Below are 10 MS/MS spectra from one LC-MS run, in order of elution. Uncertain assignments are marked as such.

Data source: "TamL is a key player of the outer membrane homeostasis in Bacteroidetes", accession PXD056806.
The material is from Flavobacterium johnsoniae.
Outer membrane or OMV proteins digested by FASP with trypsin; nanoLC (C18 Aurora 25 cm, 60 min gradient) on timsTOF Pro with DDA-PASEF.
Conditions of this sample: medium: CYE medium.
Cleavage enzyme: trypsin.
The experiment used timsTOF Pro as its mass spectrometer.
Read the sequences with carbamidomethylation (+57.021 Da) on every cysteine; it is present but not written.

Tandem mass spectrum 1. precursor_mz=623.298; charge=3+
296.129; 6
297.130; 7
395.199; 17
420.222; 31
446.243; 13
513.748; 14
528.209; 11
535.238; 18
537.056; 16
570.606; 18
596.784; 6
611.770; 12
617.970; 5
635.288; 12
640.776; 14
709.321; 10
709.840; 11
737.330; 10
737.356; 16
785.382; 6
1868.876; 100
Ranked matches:
- TGHVGFNEPGSHIN[Deamidated]SGTR: good, 90%
Theoretical neutral mass: 1866.8609 Da
Protein match: Glucosamine-6-phosphate deaminase (nagB, A0A1M5IBR7)
Protein positions: 192-209
Labelled peaks: y4 = 420.222, y5 = 535.238, b4 = 395.199, y10^2 = 513.748, y12^2 = 635.288, y14^2 = 737.330, b3 = 296.129, y7 = 785.382

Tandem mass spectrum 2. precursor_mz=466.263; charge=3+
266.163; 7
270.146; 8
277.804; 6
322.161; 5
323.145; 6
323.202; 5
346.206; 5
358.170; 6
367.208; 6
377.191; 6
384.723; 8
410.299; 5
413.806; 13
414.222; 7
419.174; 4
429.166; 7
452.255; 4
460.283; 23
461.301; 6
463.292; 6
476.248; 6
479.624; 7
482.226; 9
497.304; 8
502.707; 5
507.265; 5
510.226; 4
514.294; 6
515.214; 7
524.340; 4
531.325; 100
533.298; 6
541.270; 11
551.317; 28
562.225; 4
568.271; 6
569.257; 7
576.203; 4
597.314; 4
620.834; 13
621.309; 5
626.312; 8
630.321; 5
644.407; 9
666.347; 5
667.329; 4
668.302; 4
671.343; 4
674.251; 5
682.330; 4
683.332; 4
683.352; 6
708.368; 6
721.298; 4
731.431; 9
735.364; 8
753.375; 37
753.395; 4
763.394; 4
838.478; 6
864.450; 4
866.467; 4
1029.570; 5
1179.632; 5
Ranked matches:
- AISPTVD[Dehydrated]SIAGQKK: speculative, 15%
- AISPT[Dehydrated]VDSIAGQKK: speculative, 10%
- AIS[Dehydrated]PTVDSIAGQKK: speculative, 10%
- something else: fair, 65%
Same sequence; the site is what is uncertain.
Labelled peaks (best match): y5 = 531.325, b8 = 753.375, b6-H2O = 551.317, y4 = 460.283, y6 = 644.407, y7 = 731.431, internal PTVD[Dehydrated]S = 482.226, b8-H2O = 735.364, y5^2 = 266.163, y5-NH3 = 514.294, b7 = 666.347, b5-H2O = 452.255, b9 = 866.467

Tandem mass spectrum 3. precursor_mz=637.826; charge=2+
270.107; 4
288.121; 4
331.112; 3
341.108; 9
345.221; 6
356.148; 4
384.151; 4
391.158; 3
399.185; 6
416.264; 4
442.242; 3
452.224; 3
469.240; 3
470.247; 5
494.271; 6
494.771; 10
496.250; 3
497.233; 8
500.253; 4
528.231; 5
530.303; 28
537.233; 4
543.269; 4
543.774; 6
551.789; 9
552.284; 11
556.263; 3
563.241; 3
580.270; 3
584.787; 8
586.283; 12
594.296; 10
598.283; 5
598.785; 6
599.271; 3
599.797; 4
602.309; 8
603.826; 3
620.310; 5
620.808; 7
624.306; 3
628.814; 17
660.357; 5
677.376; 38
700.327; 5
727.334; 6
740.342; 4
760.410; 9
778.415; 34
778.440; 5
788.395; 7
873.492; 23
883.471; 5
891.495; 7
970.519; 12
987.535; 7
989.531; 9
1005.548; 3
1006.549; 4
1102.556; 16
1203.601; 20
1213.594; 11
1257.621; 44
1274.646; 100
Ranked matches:
- ATD[Dehydrated]NLTFNAGLR: speculative, 20%
- ATDNLT[Dehydrated]FNAGLR: speculative, 20%
- something else: tentative, 60%
Same sequence; the site is what is uncertain.
Labelled peaks (best match): parent = 1274.646, y6 = 677.376, y7 = 778.415, y5 = 530.303, y8-H2O = 873.492, y11 = 1203.601, parent-H2O^2 = 628.814, y10 = 1102.556, y9-NH3^2 = 494.771, y10^2 = 551.789, y7-H2O = 760.410, b5 = 497.233, y11^2 = 602.309, y8 = 891.495, y9-H2O = 987.535, y3 = 345.221, y9-H2O^2 = 494.271, b7-H2O = 727.334, b6 = 598.283, y6-NH3 = 660.357, y4 = 416.264, y10-NH3^2 = 543.269, b3 = 270.107, b4 = 384.151, a5 = 469.240, y9 = 1005.548, b6-H2O = 580.270

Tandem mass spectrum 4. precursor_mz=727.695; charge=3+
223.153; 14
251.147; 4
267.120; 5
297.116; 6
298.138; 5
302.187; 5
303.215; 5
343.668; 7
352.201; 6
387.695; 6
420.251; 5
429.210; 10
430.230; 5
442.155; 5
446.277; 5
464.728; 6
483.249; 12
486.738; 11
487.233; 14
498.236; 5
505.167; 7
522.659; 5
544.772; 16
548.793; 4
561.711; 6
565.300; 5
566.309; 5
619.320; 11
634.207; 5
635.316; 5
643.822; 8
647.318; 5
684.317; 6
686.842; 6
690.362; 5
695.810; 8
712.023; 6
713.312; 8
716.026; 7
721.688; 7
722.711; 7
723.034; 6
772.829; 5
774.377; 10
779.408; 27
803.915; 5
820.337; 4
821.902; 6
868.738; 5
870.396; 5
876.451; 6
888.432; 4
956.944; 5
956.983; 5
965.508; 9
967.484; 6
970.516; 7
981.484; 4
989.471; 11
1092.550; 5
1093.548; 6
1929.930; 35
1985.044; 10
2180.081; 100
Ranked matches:
- HLTSTYATNVQWN[Deamidated]VFDKR: good, 95%
Theoretical neutral mass: 2180.0651 Da
Protein match: TonB-dependent Receptor Plug Domain (SAMN05444388_10978, A0A1M5S0F2)
Protein positions: 546-563
Labelled peaks: y6 = 779.408, b10^2 = 544.772, a2 = 223.153, y7^2 = 483.249, b9 = 989.471, b8-H2O^2 = 429.210, b7 = 774.377, parent-H2O^3 = 721.688, b7^2 = 387.695, b3 = 352.201, y8 = 1093.548, y4 = 565.300, y2 = 303.215, b2 = 251.147

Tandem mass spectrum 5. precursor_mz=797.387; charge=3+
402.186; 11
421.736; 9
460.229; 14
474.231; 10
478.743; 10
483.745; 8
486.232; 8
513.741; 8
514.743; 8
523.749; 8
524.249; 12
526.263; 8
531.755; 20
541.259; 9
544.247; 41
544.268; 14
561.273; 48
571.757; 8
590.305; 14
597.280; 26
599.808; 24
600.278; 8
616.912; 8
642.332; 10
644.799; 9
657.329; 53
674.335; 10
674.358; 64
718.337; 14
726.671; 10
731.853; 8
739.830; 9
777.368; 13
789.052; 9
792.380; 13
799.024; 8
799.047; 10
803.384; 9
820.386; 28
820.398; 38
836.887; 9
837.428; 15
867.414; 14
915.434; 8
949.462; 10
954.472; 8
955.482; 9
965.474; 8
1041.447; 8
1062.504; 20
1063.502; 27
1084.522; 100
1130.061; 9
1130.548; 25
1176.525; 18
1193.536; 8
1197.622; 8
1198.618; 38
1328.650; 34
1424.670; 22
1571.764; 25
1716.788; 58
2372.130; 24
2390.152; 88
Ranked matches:
- IVLRDENDELMN[Ammonia-loss]QYLTNNGR: speculative, 35%
- something else: fair, 65%
Labelled peaks: b9 = 1084.522, parent = 2390.152, y6 = 674.358, b14 = 1716.788, y6-NH3 = 657.329, y5 = 561.273, y5-NH3 = 544.247, y7-NH3 = 820.398, b11 = 1328.650, y10^2 = 597.280, y9^2 = 531.755, y9 = 1062.504, y10-NH3 = 1176.525, y7 = 837.428, y4 = 460.229, y12^2 = 718.337, b10-H2O^2 = 590.305, b13^2 = 777.368, y8-H2O^2 = 474.231, y18^3 = 726.671, y11-H2O^2 = 644.799, b8 = 955.482, b10 = 1197.622, y10 = 1193.536, y8 = 965.474, b15^2 = 915.434

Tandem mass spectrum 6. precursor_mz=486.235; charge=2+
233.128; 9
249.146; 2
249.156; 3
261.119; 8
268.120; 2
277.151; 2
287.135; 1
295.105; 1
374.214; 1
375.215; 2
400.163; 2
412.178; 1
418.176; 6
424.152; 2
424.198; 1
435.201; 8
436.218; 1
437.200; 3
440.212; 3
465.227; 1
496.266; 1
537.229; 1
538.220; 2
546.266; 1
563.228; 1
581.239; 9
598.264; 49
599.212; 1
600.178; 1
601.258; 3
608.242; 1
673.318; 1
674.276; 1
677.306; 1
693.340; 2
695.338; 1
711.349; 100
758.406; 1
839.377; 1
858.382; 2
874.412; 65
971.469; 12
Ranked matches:
- PYIYMER: firm, 99%
Theoretical neutral mass: 970.4582 Da
Protein match: Small ribosomal subunit protein uS2 (rpsB, A5FJG9)
Protein positions: 30-36
Cleavage: one end was not made by the enzyme
Labelled peaks: y5 = 711.349, y6 = 874.412, y4 = 598.264, parent = 971.469, a2 = 233.128, y4-NH3 = 581.239, y3 = 435.201, y3-NH3 = 418.176, y5-H2O = 693.340, internal YME = 424.152, y2-NH3 = 287.135

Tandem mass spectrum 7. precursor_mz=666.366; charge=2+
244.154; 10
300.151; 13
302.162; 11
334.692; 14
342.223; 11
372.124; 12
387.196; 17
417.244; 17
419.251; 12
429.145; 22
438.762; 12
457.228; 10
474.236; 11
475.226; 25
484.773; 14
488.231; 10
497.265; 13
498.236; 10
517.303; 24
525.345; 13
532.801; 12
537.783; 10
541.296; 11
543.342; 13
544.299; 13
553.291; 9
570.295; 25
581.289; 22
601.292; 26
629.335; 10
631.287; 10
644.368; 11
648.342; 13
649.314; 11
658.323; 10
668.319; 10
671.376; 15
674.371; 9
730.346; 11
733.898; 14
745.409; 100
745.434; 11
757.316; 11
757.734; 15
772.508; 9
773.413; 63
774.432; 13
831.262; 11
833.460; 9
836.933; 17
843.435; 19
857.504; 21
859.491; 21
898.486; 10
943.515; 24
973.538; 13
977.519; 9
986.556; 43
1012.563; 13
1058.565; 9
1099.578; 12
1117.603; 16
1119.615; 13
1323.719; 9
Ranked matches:
- LTMQIVQ[Deamidated]ELQK: fair, 65%
- LTMQ[Deamidated]IVQELQK: speculative, 25%
Same sequence; the site is what is uncertain.
Protein match: GTP cyclohydrolase 1 (folE, A5FHM7)
Protein positions: 155-165
Labelled peaks (best match): y6 = 745.409, y8 = 986.556, b5-NH3 = 570.295, y4 = 517.303, y9 = 1117.603, y8-H2O^2 = 484.773, y9-H2O = 1099.578, b4 = 474.236

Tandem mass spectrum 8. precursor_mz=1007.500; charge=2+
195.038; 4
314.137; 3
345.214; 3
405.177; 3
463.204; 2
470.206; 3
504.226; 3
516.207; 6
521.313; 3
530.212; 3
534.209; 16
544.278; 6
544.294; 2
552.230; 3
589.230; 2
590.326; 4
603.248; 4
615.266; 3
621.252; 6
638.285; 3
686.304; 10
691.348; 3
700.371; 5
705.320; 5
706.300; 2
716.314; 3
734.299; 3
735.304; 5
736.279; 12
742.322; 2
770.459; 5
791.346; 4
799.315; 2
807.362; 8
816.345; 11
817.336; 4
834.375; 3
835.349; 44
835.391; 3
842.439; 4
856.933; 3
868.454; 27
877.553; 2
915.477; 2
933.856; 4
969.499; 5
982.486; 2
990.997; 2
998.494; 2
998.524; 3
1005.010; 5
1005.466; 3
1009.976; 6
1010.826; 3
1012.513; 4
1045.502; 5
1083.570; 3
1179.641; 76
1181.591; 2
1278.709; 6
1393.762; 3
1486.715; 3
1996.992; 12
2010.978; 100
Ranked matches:
- MAQ[Deamidated]TTSDVPITPAGVYSFK: fair, 80%
- something else: speculative, 20%
Labelled peaks: y11 = 1179.641, b8 = 835.349, y8 = 868.454, b7 = 736.279, b6 = 621.252, y4 = 544.278, y12 = 1278.709, b5-H2O = 516.207, b10 = 1045.502, y6 = 700.371, y9 = 969.499, b6-H2O = 603.248, b8-H2O = 817.336, y11^2 = 590.326, y13 = 1393.762, parent-H2O^2 = 998.494

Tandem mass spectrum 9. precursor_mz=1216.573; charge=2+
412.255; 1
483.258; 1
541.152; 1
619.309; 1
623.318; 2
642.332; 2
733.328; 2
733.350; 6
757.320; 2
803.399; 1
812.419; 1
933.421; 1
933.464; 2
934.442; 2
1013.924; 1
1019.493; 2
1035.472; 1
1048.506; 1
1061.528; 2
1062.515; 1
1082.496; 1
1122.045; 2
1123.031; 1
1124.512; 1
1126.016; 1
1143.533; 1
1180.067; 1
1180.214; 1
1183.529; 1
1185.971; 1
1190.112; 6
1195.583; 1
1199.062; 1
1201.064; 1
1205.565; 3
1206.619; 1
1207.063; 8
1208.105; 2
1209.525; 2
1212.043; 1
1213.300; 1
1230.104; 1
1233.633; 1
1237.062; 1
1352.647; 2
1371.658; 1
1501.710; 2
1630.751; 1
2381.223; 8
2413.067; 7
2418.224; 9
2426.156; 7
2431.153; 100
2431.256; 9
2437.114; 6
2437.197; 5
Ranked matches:
- AILNN[Deamidated]NYEFYQGASLGGDTDLR: speculative, 35%
- AILNNN[Deamidated]YEFYQGASLGGDTDLR: speculative, 35%
- something else: speculative, 30%
Same sequence; the site is what is uncertain.
Labelled peaks (best match): y7 = 733.350, y11 = 1061.528, b6-H2O = 623.318, y9 = 933.464, y13 = 1352.647, b4 = 412.255, b8 = 933.421, y20^2 = 1124.512, y5 = 619.309

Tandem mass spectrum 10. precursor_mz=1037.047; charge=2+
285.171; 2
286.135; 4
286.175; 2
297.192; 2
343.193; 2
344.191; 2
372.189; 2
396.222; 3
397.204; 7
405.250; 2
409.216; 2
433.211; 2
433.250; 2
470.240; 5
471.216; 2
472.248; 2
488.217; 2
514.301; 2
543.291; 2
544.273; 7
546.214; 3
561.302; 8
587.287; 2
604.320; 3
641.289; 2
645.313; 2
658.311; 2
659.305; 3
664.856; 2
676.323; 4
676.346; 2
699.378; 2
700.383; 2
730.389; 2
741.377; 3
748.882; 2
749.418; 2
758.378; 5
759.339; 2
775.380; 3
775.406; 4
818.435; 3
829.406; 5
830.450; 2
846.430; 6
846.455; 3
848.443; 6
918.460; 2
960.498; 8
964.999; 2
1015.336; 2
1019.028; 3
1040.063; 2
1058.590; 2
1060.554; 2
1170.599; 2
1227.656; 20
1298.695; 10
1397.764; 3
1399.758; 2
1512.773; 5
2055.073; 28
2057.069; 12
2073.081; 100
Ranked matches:
- QITAFDVAPAVVMFLGEHK: good, 90%
Theoretical neutral mass: 2072.0765 Da
Protein match: Outer membrane protein beta-barrel domain-containing protein (Fjoh_1311, A5FKD0)
Protein positions: 131-149
Cleavage: one end was not made by the enzyme
Labelled peaks: parent = 2073.081, y11 = 1227.656, y12 = 1298.695, b5 = 561.302, y8 = 960.498, b5-NH3 = 544.273, b4-NH3 = 397.204, b8 = 846.430, y4 = 470.240, b8-NH3 = 829.406, y14 = 1512.773, b7-NH3 = 758.378, b7 = 775.406, b6 = 676.323, b6-NH3 = 659.305, b4-H2O = 396.222, y13 = 1397.764, internal ITA = 286.175, b5-H2O = 543.291, y13^2 = 699.378, internal AFDV = 433.211, b3 = 343.193, y6 = 730.389, b6-H2O = 658.311